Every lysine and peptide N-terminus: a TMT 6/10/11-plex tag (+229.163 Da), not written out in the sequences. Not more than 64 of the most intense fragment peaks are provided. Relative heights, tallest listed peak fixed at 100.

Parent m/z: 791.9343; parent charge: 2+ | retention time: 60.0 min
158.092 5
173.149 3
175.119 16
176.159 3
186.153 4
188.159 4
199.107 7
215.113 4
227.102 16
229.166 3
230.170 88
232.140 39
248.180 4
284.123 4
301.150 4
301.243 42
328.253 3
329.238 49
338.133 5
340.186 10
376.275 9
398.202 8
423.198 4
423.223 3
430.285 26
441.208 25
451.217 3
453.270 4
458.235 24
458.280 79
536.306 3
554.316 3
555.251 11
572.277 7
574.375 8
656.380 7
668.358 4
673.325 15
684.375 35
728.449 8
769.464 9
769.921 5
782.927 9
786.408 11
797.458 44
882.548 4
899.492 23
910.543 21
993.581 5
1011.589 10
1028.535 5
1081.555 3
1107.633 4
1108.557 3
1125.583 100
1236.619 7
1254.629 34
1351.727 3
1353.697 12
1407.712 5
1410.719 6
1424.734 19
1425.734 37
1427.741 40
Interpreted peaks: 1125.583: y10, 230.170: cleaved tag, 458.280: b2, 329.238: b1, 797.458: b5, 301.243: a1, 232.140: y2, 684.375: b4, 1254.629: y11, 430.285: a2, 441.208: y4-NH3, 458.235: y4, 899.492: y8, 910.543: b6, 227.102: int EP, 175.119: y1, 673.325: y6, 786.408: y7, 555.251: y5-NH3, 1011.589: b7, 340.186: int PEL, 782.927: precursor-H2O++, 769.464: a5, 572.277: y5, 1236.619: y11-H2O, 656.380: a4, 199.107: int EP-CO, 158.092: y1-NH3, 1028.535: y9, 993.581: b7-H2O, 284.123: int PEG, 668.358: int PELITN, 453.270: int PELI, 882.548: a6, 215.113: y2-NH3, 1351.727: b10, 1108.557: y10-NH3, 554.316: int PELIT
Likeliest peptide: VEPELITNPEGR (prob. 99%)
Calculated monoisotopic mass: 1581.8565 Da
Precursor mass error: -1.6 ppm
Precursor neutral mass: 1581.854 Da
Residues whose order the peaks leave open: P9-E10

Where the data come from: Organism of origin: Drosophila melanogaster. The enzyme used for digestion was trypsin. Acquisition details: instrument Orbitrap Fusion, fragmentation HCD.